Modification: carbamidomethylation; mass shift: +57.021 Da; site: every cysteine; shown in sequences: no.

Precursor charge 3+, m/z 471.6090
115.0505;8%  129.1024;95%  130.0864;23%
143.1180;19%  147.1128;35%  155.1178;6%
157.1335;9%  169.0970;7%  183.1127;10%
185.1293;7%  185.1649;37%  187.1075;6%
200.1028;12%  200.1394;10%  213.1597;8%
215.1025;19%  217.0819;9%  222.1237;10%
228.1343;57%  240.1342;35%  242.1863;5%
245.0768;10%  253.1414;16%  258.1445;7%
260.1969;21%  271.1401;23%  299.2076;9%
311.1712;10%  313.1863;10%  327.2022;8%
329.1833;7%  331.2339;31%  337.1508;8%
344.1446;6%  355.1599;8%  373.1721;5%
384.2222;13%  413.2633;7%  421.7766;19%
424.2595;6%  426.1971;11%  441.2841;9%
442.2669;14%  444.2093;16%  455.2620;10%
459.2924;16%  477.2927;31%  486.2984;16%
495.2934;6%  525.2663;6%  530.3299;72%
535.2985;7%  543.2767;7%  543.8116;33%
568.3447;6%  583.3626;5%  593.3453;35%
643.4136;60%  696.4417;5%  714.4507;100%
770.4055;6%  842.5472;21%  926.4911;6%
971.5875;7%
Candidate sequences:
  GGLVDEKALAQALK, probability 99%
Mods: none
Error: +1.2 ppm
Share of listed intensity explained: 87%
Backbone bonds with an ion: 12 of 13
Precursor neutral mass: 1411.805 Da
Residues whose order the peaks leave open: none
Peaks accounted for: 115.0505 -> b2; 129.1024 -> y1-H2O; 130.0864 -> y1-NH3; 147.1128 -> y1; 157.1335 -> int. AL-CO; 185.1293 -> int. AL; 185.1649 -> int. LV-CO; 187.1075 -> int. VD-CO; 200.1028 -> int. AQ; 200.1394 -> a3; 213.1597 -> int. LV; 215.1025 -> int. VD; 217.0819 -> int. DE-CO; 228.1343 -> b3; 240.1342 -> int. EK-H2O; 242.1863 -> y2-H2O; 245.0768 -> int. DE; 258.1445 -> int. EK; 260.1969 -> y2; 271.1401 -> int. AQA; 299.2076 -> a4; 311.1712 -> int. EKA-H2O; 313.1863 -> int. LAQ; 327.2022 -> b4; 329.1833 -> int. EKA; 331.2339 -> y3; 344.1446 -> int. VDE; 355.1599 -> int. DEK-H2O; 373.1721 -> int. DEK; 384.2222 -> int. ALAQ; 413.2633 -> y8-NH3(2+); 421.7766 -> y8(2+); 441.2841 -> y4-H2O; 442.2669 -> y4-NH3; 444.2093 -> int. DEKA; 459.2924 -> y4; 477.2927 -> y9-H2O(2+); 486.2984 -> y9(2+); 530.3299 -> y5; 535.2985 -> y10-NH3(2+); 543.8116 -> y10(2+); 593.3453 -> y11(2+); 643.4136 -> y6; 714.4507 -> y7; 770.4055 -> b8; 842.5472 -> y8; 971.5875 -> y9

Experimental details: This sample is of Homo sapiens origin. Digestion: trypsin. MS2 fragmentation method: HCD.